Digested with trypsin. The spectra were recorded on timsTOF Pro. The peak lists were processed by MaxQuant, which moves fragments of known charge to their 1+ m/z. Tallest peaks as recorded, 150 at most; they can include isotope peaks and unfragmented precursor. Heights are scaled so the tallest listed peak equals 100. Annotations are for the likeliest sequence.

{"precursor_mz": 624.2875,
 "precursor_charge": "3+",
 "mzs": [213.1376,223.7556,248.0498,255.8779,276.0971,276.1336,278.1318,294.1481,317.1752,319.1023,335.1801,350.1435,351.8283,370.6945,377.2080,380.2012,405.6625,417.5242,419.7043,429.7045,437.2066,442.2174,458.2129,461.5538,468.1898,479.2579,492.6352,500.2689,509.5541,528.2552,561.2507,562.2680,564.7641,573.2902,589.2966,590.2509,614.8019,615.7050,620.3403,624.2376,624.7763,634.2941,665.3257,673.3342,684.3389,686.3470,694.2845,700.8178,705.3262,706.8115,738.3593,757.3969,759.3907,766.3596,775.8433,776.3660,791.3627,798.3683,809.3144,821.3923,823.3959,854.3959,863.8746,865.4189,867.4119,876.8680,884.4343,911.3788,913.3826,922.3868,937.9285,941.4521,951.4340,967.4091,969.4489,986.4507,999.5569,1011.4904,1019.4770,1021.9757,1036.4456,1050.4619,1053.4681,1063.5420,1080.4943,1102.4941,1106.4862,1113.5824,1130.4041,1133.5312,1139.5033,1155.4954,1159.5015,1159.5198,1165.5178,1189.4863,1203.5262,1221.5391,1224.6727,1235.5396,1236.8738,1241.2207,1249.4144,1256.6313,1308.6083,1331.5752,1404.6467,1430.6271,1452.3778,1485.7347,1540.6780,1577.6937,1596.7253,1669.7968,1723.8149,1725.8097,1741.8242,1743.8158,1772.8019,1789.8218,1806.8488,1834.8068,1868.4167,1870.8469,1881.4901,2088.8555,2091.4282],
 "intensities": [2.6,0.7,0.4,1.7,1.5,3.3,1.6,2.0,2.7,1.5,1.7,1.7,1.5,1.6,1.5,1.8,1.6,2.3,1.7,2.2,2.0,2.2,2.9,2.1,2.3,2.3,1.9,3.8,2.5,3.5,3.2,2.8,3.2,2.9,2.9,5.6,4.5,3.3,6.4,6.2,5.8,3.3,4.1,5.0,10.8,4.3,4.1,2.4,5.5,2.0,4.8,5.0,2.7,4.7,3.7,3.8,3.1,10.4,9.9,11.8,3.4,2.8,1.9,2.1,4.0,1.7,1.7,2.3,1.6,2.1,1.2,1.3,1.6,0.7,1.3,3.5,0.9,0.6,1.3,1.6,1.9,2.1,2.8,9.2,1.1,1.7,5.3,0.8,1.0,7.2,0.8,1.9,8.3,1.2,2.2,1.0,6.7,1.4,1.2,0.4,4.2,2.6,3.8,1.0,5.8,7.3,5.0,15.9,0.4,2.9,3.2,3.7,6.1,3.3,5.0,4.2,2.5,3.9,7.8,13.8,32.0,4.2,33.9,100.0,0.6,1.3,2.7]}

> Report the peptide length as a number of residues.
Its length is 16 residues.

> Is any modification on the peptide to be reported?
Yes, the peptide carries oxidation on M1 and oxidation on M15.

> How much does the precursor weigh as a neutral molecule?
1869.841 Da, calculated as (m/z − 1.00728) × 3.

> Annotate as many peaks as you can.
276.1336 = b2, 294.1481 = y2, 589.2966 = y10++, 620.3403 = y6-CH4SO, 673.3342 = y12-CH4SO++, 684.3389 = y6, 694.2845 = b6, 705.3262 = y12++, 706.8115 = b13-H2O++, 757.3969 = y7-CH4SO, 766.3596 = y14-CH4SO++, 798.3683 = y14++, 809.3144 = b7, 821.3923 = y7, 922.3868 = b8, 1050.4619 = b9, 1308.6083 = y11, 1331.5752 = b12, 1430.6271 = b13, 1577.6937 = b14, 1723.8149 = y15, 1870.8469 = parent

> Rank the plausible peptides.
M(ox)KGETMDLQHGSVFM(ox)K, 99%

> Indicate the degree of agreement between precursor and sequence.
The deviation from the calculated m/z of 624.2881 is -0.9 ppm.